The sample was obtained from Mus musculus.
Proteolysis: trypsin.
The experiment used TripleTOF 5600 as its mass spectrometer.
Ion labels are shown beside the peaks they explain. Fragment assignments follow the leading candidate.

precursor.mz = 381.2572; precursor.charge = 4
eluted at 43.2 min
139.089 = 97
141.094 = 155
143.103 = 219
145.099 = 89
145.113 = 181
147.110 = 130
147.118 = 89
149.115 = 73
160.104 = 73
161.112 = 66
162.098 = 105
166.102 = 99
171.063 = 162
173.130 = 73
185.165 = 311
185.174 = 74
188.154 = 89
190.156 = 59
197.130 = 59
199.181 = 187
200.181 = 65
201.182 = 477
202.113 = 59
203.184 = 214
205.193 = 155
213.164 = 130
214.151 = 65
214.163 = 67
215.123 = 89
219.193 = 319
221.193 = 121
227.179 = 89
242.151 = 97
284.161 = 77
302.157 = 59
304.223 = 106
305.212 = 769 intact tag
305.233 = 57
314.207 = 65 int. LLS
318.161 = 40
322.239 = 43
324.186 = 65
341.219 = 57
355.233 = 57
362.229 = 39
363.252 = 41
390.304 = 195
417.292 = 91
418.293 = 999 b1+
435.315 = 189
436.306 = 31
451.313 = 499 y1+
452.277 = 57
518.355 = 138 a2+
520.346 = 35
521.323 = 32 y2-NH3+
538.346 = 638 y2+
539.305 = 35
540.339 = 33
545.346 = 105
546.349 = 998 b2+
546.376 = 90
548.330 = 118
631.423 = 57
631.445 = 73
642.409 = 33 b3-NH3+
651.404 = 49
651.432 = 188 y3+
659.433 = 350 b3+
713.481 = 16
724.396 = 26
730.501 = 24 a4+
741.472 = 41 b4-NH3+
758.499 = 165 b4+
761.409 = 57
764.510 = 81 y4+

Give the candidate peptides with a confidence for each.
(+304.21)-LQLVLLSK(+304.21)
Estimated confidence: high, 99%

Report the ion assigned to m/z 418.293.
m/z 418.293, ion b1+, the first residue (L), charge 1+.

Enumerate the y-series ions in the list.
y1, y2, y3 and y4.

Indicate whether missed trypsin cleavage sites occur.
No, none.

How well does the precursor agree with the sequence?
m/z calculated: 381.2602. Resulting error: -7.8 ppm.